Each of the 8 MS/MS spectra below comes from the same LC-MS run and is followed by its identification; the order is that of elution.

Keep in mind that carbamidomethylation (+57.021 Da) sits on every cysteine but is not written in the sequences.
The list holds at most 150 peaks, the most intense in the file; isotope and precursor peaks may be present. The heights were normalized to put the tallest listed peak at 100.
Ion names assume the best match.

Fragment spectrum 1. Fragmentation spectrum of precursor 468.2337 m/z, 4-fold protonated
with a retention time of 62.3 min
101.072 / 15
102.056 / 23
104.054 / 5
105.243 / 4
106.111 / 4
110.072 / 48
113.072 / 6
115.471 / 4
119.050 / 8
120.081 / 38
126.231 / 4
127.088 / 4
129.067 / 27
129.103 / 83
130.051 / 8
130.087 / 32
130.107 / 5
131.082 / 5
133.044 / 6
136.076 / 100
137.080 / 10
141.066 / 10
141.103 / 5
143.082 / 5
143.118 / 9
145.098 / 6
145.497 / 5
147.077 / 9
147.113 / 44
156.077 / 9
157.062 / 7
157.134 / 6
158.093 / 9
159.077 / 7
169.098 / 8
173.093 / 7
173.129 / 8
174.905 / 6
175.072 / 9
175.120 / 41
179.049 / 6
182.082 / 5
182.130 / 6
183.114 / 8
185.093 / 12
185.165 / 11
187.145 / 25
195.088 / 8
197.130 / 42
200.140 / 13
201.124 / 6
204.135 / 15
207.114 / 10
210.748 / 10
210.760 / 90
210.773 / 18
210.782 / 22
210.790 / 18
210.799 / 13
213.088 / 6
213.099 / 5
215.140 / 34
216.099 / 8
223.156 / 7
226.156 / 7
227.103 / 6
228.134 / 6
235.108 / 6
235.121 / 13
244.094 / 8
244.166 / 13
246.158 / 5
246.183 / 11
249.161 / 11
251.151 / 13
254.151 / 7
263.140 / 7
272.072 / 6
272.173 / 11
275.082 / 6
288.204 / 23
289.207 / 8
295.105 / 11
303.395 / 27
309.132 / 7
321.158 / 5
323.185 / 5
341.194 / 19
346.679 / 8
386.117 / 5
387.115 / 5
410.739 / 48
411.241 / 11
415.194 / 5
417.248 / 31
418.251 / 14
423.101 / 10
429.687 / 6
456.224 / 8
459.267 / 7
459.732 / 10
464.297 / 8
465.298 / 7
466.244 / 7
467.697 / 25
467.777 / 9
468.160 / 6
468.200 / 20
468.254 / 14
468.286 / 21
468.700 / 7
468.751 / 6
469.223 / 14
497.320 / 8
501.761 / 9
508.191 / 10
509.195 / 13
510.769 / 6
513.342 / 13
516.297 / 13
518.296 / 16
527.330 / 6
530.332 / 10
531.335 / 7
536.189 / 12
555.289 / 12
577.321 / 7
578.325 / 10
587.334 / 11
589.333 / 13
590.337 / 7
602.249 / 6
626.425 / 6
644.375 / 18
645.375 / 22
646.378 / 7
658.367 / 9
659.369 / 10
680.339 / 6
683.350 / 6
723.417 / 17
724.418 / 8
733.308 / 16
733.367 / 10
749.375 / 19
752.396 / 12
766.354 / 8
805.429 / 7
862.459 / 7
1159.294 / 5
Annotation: 147.113 is y1 +K, 204.135 is y2 +G, 341.194 is y3 +H, 456.224 is y4 +D, 555.289 is y5 +V, 346.679 is y6^2 +H, 749.375 is y7 +G, 862.459 is y8 +I, 510.769 is y10^2 +GT, 129.103 is y1-18, 130.087 is y1-17, 323.185 is y3-18, 501.761 is y10-18^2, 733.308 is b6-18, 102.056 is a1, 215.140 is a2, 110.072 is immonium H, 133.044 is immonium C(cam), 130.107 is y1-18 isotope
Top candidate: ELPHCNVGTIGHVDHGK
Est. probability: 99%
Matched intensity: 20%; Order not shown by the fragments: E1-V7, G8-T9

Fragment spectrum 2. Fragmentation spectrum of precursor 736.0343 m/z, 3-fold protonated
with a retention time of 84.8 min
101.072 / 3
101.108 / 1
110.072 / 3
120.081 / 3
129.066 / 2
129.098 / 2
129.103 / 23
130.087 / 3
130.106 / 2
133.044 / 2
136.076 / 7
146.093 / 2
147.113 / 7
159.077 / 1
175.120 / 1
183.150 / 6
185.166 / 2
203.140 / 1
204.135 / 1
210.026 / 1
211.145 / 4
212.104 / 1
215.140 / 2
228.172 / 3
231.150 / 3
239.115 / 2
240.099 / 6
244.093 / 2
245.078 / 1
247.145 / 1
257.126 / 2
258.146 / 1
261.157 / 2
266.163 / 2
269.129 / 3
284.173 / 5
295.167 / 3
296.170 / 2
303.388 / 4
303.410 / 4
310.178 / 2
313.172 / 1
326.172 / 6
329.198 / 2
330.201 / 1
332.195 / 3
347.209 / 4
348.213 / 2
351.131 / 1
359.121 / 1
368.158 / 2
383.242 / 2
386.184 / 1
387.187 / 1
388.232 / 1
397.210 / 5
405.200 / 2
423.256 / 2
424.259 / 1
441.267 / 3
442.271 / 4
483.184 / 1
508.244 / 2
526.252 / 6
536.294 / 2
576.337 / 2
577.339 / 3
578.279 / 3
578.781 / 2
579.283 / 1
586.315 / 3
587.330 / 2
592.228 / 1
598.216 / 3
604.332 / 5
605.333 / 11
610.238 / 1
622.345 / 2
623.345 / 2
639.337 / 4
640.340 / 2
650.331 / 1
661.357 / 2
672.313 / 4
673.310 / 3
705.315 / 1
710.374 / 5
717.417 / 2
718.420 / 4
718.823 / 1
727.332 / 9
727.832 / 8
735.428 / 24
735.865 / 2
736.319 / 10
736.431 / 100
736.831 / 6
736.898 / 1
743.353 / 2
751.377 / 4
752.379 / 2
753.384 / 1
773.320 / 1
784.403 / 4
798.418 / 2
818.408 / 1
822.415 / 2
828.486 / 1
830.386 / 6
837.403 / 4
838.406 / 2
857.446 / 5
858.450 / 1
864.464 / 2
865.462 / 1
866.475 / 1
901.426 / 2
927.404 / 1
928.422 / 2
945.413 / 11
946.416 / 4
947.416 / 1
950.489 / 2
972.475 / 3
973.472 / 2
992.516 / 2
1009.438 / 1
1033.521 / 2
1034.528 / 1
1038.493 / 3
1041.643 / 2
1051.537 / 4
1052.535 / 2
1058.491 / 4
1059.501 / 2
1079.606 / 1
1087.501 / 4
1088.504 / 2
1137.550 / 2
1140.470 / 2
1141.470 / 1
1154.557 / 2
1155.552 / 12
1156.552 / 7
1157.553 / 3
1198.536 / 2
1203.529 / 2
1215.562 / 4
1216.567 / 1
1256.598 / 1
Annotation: 147.113 is y1 +K, 284.173 is y2 +H, 383.242 is y3 +V, 672.313 is y5 +CE, 743.353 is y6 +A, 830.386 is y7 +S, 945.413 is y8 +D, 1058.491 is y9 +L, 1155.552 is y10 +P, 578.279 is y10^2, 1256.598 is y11 +T, 228.172 is b2 +VK, 837.403 is b7, 950.489 is b8 +L, 1051.537 is b9 +T, 129.103 is y1-18, 130.087 is y1-17, 266.163 is y2-18, 927.404 is y8-18, 1137.550 is y10-18, 211.145 is b2-17, 1033.521 is b9-18, 326.172 is int(PLD), 387.187 is int(LDSA), 101.108 is immonium K, 110.072 is immonium H, 133.044 is immonium C(cam), 136.076 is immonium Y, 130.106 is y1-18 isotope, 578.781 is y10^2 isotope, 579.283 is y10^2 2nd isotope, 838.406 is b7 isotope, 946.416 is y8 isotope, 947.416 is y8 2nd isotope, 1034.528 is b9-18 isotope, 1052.535 is b9 isotope, 1059.501 is y9 isotope, 1156.552 is y10 isotope, 1157.553 is y10 2nd isotope
Top candidate: VKTYTDELTPLDSACEVHK
Est. probability: 99%
Matched intensity: 27%; Order not shown by the fragments: V1-K2, T3-E7, C15-E16

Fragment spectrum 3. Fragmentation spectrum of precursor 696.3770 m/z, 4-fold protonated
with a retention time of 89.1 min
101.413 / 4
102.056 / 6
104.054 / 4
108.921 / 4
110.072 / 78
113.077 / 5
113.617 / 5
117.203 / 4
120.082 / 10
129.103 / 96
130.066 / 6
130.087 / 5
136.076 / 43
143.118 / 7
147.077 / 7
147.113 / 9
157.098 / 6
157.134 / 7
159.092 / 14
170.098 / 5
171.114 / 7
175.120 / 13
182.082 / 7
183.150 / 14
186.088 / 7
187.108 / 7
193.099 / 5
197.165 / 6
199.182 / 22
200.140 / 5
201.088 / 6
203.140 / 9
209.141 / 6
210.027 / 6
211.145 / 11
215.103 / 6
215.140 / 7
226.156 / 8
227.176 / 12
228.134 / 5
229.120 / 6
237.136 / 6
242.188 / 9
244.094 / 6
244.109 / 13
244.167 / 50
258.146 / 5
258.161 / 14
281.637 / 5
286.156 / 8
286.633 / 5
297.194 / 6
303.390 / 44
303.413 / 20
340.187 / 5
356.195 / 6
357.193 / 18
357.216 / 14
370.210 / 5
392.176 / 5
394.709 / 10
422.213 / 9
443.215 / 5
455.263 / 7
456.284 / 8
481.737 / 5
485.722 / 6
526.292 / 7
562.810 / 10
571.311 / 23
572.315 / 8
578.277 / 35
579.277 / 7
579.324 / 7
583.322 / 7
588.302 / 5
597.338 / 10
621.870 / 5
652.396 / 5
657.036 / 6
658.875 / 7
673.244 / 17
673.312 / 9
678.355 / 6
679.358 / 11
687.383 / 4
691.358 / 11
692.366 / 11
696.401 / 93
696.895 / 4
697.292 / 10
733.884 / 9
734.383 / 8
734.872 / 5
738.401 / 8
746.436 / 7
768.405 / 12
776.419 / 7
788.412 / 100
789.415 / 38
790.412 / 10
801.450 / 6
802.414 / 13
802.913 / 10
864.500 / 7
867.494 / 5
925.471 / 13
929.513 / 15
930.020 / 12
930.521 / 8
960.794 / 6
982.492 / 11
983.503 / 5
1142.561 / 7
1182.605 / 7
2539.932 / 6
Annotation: 175.120 is y1 +R, 578.277 is y6, 691.358 is y7 +I, 788.412 is y8 +P, 394.709 is y8^2, 925.471 is y9 +H, 982.492 is y10 +G, 1182.605 is y12 +SI, 733.884 is y16^2, 802.414 is y17^2 +H, 242.188 is b2 +KL, 357.216 is b3 +D, 456.284 is b4 +V, 571.311 is b5 +D, 286.156 is b5^2, 867.494 is b8 +PAK, 658.875 is b12^2, 687.383 is b13^2 +G, 929.513 is b19^2, 340.187 is b3-17, 186.088 is int(GGA), 228.134 is int(GAV), 258.146 is int(AVS), 297.194 is int(PAK), 443.215 is int(LDVD), 104.054 is immonium M, 110.072 is immonium H, 572.315 is b5 isotope, 579.277 is y6 isotope, 734.383 is y16^2 isotope, 789.415 is y8 isotope, 790.412 is y8 2nd isotope, 802.913 is y17^2 isotope, 930.020 is b19^2 isotope, 930.521 is b19^2 2nd isotope, 983.503 is y10 isotope
Top candidate: KLDVDPAKVNVHGGAVSIGHPIGMSGAR
Est. probability: 99%
Matched intensity: 37%; Order not shown by the fragments: K1-L2, P6-K8, V9-V11, G14-V16, S17-I18, G23-A27

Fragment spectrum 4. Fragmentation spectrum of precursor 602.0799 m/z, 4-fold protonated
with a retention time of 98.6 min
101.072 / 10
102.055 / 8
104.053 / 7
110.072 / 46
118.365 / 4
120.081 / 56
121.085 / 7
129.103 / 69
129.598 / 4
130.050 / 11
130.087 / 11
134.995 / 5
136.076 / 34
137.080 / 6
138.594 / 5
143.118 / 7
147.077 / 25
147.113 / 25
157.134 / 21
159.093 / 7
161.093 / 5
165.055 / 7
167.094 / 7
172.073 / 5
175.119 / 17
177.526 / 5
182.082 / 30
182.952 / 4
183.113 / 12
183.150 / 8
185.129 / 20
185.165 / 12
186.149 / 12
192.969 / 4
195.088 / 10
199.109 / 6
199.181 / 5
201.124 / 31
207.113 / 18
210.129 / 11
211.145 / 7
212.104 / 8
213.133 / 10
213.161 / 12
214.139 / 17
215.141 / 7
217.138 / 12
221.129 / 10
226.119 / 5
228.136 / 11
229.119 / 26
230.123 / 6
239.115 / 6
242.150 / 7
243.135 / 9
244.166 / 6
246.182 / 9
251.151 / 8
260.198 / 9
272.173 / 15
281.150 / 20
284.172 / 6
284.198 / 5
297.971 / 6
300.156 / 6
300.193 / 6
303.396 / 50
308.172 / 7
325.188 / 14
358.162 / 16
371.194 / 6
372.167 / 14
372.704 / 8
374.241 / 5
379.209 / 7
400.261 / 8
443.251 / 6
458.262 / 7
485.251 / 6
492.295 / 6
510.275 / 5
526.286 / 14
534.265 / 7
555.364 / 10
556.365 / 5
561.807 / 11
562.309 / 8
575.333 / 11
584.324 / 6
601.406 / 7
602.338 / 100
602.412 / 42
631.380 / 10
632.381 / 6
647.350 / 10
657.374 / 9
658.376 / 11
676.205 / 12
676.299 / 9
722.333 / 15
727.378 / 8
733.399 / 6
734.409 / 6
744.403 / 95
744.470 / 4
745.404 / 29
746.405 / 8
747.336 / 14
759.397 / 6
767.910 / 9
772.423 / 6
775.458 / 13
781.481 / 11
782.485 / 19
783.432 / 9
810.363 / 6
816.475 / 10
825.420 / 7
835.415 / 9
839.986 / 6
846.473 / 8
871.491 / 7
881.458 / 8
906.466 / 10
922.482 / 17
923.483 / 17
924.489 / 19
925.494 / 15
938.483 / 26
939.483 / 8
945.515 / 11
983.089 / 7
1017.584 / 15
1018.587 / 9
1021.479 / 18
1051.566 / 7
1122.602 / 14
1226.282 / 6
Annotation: 175.119 is y1 +R, 534.265 is y6, 647.350 is y7 +L, 744.403 is y8 +P, 372.704 is y8^2, 881.458 is y9 +H, 938.483 is y10 +G, 1051.566 is y11 +L, 526.286 is y11^2, 1122.602 is y12 +A, 561.807 is y12^2, 767.910 is y17^2, 229.119 is b2 +LD, 658.376 is b6, 772.423 is b7 +N, 871.491 is b8 +V, 727.378 is y8-17, 759.397 is y17-17^2, 201.124 is a2, 242.150 is int(GAI), 308.172 is int(LGH), 379.209 is int(ALGH), 110.072 is immonium H, 230.123 is b2 isotope, 562.309 is y12^2 isotope, 745.404 is y8 isotope, 746.405 is y8 2nd isotope, 939.483 is y10 isotope
Top candidate: LDTSKLNVNGGAIALGHPLGASGSR
Est. probability: 99%
Matched intensity: 25%; Order not shown by the fragments: L1-D2, T3-L6, N9-I13, G20-S24

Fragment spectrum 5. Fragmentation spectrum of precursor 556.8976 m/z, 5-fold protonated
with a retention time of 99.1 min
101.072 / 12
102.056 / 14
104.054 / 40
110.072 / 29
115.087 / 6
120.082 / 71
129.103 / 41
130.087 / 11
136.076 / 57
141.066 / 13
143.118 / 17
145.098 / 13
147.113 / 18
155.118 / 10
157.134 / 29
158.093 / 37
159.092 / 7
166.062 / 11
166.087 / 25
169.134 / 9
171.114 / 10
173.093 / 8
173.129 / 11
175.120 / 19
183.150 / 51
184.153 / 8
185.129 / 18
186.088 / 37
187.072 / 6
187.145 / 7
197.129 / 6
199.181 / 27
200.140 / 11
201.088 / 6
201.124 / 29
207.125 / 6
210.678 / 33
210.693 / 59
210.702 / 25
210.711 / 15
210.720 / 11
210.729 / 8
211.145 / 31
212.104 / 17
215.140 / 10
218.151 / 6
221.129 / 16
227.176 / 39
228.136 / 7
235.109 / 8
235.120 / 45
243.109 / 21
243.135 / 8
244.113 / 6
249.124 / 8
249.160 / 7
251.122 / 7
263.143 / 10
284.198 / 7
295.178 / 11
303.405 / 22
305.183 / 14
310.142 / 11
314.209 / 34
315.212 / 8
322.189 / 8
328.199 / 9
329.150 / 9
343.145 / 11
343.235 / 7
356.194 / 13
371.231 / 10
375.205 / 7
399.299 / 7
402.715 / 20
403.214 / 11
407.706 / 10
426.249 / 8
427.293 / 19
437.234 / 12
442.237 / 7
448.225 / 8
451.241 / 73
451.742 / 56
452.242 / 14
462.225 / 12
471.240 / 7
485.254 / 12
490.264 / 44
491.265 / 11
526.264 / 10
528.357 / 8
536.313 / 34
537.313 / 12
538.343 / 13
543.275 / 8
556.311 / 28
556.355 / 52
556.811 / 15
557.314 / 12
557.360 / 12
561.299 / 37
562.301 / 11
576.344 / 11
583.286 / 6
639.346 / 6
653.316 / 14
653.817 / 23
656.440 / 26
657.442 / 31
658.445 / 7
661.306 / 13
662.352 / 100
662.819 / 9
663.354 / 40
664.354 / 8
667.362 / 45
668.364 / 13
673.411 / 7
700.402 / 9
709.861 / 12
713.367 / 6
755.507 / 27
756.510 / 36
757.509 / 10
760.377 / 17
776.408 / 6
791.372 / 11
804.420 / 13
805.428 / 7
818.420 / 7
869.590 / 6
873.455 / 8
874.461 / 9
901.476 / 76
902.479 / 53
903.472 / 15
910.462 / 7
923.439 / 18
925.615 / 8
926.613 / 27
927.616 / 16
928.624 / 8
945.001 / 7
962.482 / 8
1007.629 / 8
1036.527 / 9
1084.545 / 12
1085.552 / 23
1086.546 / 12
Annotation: 147.113 is y1 +K, 218.151 is y2 +A, 305.183 is y3 +S, 490.264 is y5 +GQ, 561.299 is y6 +A, 662.352 is y7 +T, 185.129 is b2 +AL, 661.306 is b6, 760.377 is b7 +V, 923.439 is b8 +Y, 462.225 is b8^2, 1036.527 is b9 +L, 583.286 is b10^2 +E, 945.001 is b17^2, 129.103 is y1-18, 130.087 is y1-17, 200.140 is y2-18, 201.124 is y2-17, 1085.552 is y11-18, 543.275 is y11-18^2, 653.316 is b12-18^2, 709.861 is b13-18^2, 157.134 is a2, 343.145 is int(PNM), 471.240 is int(KPNM), 101.072 is immonium Q, 102.056 is immonium E, 104.054 is immonium M, 110.072 is immonium H, 136.076 is immonium Y, 491.265 is y5 isotope, 562.301 is y6 isotope, 663.354 is y7 isotope, 664.354 is y7 2nd isotope, 1086.546 is y11-18 isotope
Top candidate: ALSDHHVYLEGTLLKPNMVTAGQSAK
Est. probability: 90%
Matched intensity: 27%; Order not shown by the fragments: A1-L2, S3-H6, G11-N17, M18-V19, G22-Q23
Likely co-fragmented peptide: NAGIVPTVLVK (2+, m/z 555.85): 186.088 is b2, 243.109 is b3, 356.194 is b4, 656.440 is y6, 755.507 is y7, 925.615 is y9

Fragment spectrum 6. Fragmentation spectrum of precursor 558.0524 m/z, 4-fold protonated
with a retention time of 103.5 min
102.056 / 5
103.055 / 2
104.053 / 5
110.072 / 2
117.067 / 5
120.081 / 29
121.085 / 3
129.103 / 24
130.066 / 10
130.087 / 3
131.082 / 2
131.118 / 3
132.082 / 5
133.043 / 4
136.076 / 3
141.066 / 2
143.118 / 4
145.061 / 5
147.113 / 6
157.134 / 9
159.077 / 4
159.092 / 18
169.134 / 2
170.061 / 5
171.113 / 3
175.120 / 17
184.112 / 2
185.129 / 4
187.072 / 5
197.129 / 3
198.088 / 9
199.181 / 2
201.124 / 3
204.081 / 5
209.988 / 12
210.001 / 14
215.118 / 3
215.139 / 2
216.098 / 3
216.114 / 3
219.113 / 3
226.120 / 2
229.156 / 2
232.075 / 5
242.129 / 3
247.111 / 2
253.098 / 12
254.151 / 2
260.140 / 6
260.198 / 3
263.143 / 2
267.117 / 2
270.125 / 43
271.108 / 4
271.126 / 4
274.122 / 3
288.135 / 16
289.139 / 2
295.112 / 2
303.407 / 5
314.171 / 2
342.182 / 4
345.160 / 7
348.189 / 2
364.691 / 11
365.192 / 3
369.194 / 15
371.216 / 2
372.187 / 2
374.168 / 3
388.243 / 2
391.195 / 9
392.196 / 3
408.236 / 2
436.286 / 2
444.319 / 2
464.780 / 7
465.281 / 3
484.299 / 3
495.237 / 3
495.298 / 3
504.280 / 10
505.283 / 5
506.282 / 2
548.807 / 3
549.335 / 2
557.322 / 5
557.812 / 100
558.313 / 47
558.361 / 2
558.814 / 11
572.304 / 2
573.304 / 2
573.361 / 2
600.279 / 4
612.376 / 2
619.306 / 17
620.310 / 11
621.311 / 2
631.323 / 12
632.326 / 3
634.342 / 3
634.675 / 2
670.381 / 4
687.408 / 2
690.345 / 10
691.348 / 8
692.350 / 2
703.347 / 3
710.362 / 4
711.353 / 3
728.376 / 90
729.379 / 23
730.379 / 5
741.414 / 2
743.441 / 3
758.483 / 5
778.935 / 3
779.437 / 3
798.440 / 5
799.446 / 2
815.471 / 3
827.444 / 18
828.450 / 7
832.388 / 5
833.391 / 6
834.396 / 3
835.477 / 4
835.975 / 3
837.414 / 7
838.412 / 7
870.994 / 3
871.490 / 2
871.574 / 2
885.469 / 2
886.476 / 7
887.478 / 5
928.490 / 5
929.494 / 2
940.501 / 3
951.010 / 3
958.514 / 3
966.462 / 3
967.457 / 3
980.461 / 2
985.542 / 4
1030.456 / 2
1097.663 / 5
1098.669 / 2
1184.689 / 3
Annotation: 147.113 is y1 +K, 260.198 is y2 +L, 444.319 is y4 +AI, 573.361 is y5 +E, 758.483 is y7 +GK, 436.286 is y8^2 +I, 1097.663 is y10 +PE, 549.335 is y10^2, 1184.689 is y11 +S, 778.935 is y14^2 +EDK, 835.477 is y15^2 +L, 870.994 is y16^2 +A, 951.010 is y17^2 +C, 634.342 is y17^3, 504.280 is y18^4 +L, 145.061 is b2 +GS, 216.098 is b3 +A, 129.103 is y1-18, 130.087 is y1-17, 198.088 is b3-18, 117.067 is a2, 102.056 is immonium E, 133.043 is immonium C(cam), 634.675 is y17^3 isotope, 779.437 is y14^2 isotope, 835.975 is y15^2 isotope, 871.490 is y16^2 isotope, 1098.669 is y10 isotope
Top candidate: GSALCALEDKSPEIGKEAILK
Est. probability: 90%
Matched intensity: 12%; Order not shown by the fragments: G1-S2, E8-K10, P12-E13, G15-K16, A18-I19

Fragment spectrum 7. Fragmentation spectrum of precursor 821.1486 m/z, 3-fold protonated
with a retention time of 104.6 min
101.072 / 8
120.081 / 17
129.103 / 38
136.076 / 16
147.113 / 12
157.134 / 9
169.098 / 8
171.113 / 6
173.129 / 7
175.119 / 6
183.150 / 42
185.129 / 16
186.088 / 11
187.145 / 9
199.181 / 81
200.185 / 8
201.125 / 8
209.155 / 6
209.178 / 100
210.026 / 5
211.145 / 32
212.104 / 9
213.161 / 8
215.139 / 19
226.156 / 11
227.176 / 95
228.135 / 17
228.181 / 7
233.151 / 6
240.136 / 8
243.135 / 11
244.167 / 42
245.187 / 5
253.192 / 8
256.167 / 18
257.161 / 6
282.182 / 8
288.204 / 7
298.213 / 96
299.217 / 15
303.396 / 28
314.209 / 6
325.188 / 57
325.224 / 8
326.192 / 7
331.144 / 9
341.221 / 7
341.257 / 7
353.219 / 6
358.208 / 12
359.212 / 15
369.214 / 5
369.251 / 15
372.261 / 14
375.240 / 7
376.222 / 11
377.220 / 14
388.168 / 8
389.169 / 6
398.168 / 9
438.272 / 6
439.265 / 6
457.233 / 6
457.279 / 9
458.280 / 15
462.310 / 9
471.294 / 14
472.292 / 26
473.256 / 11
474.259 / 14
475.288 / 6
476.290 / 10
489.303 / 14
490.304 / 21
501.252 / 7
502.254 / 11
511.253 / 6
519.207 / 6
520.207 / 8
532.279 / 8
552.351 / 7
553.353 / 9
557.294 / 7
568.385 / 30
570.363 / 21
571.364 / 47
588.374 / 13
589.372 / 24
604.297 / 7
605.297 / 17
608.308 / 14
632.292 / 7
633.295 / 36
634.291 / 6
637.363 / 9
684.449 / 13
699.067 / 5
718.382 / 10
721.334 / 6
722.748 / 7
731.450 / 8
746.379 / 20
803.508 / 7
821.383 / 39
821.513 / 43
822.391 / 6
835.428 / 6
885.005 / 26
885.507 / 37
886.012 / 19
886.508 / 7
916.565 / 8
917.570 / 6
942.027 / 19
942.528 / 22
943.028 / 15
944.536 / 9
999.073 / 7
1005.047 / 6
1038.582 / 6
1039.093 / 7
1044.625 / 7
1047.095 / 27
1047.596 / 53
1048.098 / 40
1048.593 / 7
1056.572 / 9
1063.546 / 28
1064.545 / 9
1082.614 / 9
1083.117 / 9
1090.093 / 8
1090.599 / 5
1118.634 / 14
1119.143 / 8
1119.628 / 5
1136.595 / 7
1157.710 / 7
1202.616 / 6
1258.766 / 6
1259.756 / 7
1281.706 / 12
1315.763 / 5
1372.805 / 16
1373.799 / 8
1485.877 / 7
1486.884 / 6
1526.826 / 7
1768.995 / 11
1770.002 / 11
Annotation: 147.113 is y1 +K, 244.167 is y2 +P, 372.261 is y3 +K, 568.385 is y5 +PV, 731.450 is y6 +Y, 916.565 is y8 +GK, 1044.625 is y9 +Q, 1157.710 is y10 +I, 1258.766 is y11 +T, 1372.805 is y12 +N, 1485.877 is y13 +I, 1768.995 is y16 +PAD, 885.005 is y16^2, 942.027 is y17^2 +N, 1047.095 is y19^2 +PI, 1082.614 is y20^2 +A, 227.176 is b2 +IL, 298.213 is b3 +A, 369.251 is b4 +A, 129.103 is y1-18, 226.156 is y2-18, 1038.582 is y19-17^2, 199.181 is a2, 341.257 is a4, 240.136 is int(AAP), 256.167 is int(LAA), 282.182 is int(API), 325.188 is int(PIN), 325.224 is int(PVK), 353.219 is int(LAAP), 398.168 is int(NPAD), 511.253 is int(PADIN), 608.308 is int(PINPAD), 101.072 is immonium Q, 136.076 is immonium Y, 200.185 is a2 isotope, 228.181 is b2 isotope, 299.217 is b3 isotope, 326.192 is int(PIN) isotope, 885.507 is y16^2 isotope, 886.012 is y16^2 2nd isotope, 886.508 is y16^2 3rd isotope, 917.570 is y8 isotope, 942.528 is y17^2 isotope, 943.028 is y17^2 2nd isotope, 1047.596 is y19^2 isotope, 1048.098 is y19^2 2nd isotope, 1048.593 is y19^2 3rd isotope, 1083.117 is y20^2 isotope, 1373.799 is y12 isotope, 1486.884 is y13 isotope, 1770.002 is y16 isotope
Top candidate: ILAAPINPADINTIQGKYPVKPK
Est. probability: 99%
Matched intensity: 45%; Order not shown by the fragments: P5-I6, P8-D10, G16-K17, P19-V20

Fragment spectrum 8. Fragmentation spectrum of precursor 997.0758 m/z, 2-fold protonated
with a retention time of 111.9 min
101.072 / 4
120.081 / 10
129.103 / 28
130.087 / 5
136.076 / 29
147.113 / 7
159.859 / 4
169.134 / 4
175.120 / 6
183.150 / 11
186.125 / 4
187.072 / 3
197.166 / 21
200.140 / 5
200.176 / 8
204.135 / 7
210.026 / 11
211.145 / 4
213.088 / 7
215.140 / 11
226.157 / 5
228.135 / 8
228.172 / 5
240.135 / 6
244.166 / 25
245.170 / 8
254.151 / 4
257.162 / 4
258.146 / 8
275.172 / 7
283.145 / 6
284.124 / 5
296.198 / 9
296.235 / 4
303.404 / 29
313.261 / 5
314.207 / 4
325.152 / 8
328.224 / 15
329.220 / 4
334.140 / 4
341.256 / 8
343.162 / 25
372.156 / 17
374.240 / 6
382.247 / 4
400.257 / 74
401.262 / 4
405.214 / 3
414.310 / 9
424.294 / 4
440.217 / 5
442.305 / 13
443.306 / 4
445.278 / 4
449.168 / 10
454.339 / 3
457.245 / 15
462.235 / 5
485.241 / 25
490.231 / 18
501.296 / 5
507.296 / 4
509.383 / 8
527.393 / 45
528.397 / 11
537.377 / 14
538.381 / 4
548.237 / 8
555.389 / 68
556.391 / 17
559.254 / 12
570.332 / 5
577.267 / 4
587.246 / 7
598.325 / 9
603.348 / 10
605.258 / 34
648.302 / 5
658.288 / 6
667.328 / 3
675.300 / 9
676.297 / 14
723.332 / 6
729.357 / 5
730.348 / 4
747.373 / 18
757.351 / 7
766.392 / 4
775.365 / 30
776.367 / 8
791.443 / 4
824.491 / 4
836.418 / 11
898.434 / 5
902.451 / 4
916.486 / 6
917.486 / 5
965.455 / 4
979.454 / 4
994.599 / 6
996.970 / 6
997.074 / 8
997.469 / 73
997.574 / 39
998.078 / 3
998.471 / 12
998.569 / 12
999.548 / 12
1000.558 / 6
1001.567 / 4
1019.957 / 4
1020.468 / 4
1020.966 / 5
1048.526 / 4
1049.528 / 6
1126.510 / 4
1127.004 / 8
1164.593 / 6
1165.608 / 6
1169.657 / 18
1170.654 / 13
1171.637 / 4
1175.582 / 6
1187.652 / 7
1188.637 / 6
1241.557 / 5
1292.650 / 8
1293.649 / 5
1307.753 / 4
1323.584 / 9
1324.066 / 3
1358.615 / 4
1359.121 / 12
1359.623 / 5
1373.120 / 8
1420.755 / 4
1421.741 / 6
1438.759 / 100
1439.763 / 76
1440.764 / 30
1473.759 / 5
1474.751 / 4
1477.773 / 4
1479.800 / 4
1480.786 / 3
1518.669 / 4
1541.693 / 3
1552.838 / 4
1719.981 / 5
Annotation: 147.113 is y1 +K, 275.172 is y2 +Q, 374.240 is y3 +V, 445.278 is y4 +A, 603.348 is y6 +SA, 999.548 is y10, 1169.657 is y12 +GI, 1438.759 is y15 +PGD, 228.172 is b2 +KV, 329.220 is b3 +T, 442.305 is b4 +L, 555.389 is b5 +I, 824.491 is b8 +PGD, 994.599 is b10 +GI, 129.103 is y1-18, 130.087 is y1-17, 257.162 is y2-18, 258.146 is y2-17, 1420.755 is y15-18, 1421.741 is y15-17, 211.145 is b2-17, 424.294 is b4-18, 537.377 is b5-18, 200.176 is a2, 414.310 is a4, 527.393 is a5, 997.074 is parent^2, 228.135 is int(GIG), 284.124 is int(GPE), 296.198 is int(VTL-18), 314.207 is int(VTL), 328.224 is int(TLI), 343.162 is int(GDGI), 440.217 is int(PGDGI), 101.072 is immonium Q, 443.306 is b4 isotope, 528.397 is a5 isotope, 538.381 is b5-18 isotope, 556.391 is b5 isotope, 1000.558 is y10 isotope, 1001.567 is y10 2nd isotope, 1170.654 is y12 isotope, 1439.763 is y15 isotope, 1440.764 is y15 2nd isotope
Top candidate: KVTLIPGDGIGPEISAAVQK
Est. probability: 90%
Matched intensity: 40%; Order not shown by the fragments: K1-V2, P6-D8, G9-I10, G11-I14, S15-A16

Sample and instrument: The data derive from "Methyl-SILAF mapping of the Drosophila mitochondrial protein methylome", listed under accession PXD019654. Organism of origin: Drosophila melanogaster. The protease used was trypsin. Fragmentation type: HCD.